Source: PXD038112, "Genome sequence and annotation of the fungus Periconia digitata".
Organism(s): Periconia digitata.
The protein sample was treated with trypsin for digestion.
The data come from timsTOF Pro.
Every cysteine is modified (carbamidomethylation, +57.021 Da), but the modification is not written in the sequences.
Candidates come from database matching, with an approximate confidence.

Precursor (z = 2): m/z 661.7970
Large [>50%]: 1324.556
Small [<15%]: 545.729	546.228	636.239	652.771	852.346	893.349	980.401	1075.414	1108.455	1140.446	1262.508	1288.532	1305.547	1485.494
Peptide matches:
  TIQQNEEMSSR: 0.90
Modifications: none | Calculated mass: 1321.5932 Da | Intensity explained: 8% | Cleavages seen: 3 of 10 | Protein match: BHLH domain-containing protein (PDIGIT_LOCUS1072, A0A9W4U2U4) | Protein's organism: Periconia digitata | Neutral mass: 1321.579 Da | Order not fixed by the main ion series: T1-I2, N5-R11
Ions assigned:
- 545.729: y9-H2O^2
- 546.228: y9-NH3^2
- 852.346: y7
- 980.401: y8
- 1108.455: y9